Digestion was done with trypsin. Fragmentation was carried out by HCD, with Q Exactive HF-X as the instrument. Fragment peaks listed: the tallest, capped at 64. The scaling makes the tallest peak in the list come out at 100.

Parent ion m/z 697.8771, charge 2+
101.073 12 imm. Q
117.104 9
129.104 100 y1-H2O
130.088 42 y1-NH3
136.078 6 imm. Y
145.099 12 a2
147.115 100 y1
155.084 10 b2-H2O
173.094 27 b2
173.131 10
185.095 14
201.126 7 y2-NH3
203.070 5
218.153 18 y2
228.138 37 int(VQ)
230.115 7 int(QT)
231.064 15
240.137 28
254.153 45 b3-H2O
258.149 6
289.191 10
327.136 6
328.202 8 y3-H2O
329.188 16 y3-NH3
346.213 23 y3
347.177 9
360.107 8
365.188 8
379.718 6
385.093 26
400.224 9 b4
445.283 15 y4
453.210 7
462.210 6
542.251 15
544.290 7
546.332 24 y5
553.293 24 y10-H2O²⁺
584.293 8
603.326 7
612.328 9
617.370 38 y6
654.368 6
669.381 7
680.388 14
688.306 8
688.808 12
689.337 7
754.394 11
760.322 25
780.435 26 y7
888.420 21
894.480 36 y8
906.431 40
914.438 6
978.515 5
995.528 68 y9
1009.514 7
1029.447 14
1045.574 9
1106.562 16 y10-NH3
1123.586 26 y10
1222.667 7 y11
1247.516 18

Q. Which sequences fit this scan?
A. ATVQTNYATVQAK
Certainty: 0.99

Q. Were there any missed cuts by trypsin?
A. Missed sites: 0.

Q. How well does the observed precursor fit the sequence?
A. Calculated m/z 697.8673 implies an error of +14.0 ppm.

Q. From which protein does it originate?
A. Chromosome partition protein Smc (smc, A0AB35FXT8, Leuconostoc gelidum), residues 812 to 824 (not unique: other genes encoding it, 1).

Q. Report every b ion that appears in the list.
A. b2 and b4.